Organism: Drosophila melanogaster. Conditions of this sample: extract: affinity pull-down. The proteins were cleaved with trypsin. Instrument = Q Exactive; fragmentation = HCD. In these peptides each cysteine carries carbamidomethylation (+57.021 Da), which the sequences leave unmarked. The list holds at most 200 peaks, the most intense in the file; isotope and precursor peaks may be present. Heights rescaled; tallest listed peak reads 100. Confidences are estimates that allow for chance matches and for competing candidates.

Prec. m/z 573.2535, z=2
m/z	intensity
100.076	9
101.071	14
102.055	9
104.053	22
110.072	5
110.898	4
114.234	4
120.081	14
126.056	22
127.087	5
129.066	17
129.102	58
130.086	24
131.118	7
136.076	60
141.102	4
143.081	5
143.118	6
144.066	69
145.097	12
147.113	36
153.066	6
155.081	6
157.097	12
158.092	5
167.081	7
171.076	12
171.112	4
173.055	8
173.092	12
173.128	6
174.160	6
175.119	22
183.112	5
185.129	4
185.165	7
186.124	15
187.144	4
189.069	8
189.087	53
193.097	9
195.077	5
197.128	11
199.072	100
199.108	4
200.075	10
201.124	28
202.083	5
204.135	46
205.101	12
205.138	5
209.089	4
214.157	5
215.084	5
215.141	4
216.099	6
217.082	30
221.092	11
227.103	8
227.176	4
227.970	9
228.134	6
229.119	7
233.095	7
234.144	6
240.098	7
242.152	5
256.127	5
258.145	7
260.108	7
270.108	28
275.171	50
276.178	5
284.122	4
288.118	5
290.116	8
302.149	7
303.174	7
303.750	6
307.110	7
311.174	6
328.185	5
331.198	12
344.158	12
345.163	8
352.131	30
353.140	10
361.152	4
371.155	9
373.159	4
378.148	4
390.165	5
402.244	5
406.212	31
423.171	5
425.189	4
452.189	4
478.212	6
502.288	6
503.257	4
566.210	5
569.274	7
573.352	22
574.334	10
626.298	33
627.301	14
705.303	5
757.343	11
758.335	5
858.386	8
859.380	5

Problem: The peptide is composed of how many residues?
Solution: Its length is 11 residues.

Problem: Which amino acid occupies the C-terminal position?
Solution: Lysine [K].

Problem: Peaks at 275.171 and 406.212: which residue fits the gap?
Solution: The spacing of 131.041 matches methionine (M), whose residue mass is 131.040.

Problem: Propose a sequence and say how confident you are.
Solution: DTATMGYMAGK (prob. 99%)

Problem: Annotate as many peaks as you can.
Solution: 147.113 y(1) | 204.135 y(2) | 275.171 y(3) | 406.212 y(4) | 569.274 y(5) | 626.298 y(6) | 757.343 y(7) | 858.386 y(8) | 217.082 b(2) | 288.118 b(3) | 129.102 y(1)-H2O | 130.086 y(1)-NH3 | 186.124 y(2)-H2O | 258.145 y(3)-NH3 | 199.072 b(2)-H2O | 270.108 b(3)-H2O | 371.155 b(4)-H2O | 189.087 a(2) | 101.071 internal AG-CO | 129.066 internal AG | 145.097 internal TA-CO | 155.081 internal TA-H2O | 173.092 internal TA | 189.069 internal MG | 193.097 internal GY-CO | 205.101 internal TM-CO | 215.084 internal TM-H2O | 221.092 internal GY | 233.095 internal TM | 260.108 internal MAG | 290.116 internal TMG | 352.131 internal MGY | 361.152 internal ATMG | 423.171 internal GYMA | 104.053 immonium M | 136.076 immonium Y | 200.075 b(2)-H2O+i | 205.138 y(2)+i | 276.178 y(3)+i | 627.301 y(6)+i

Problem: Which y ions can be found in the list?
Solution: y1, y2, y3, y4, y5, y6, y7 and y8.

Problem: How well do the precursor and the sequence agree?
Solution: theoretical_mz=573.2519; error=+2.8 ppm.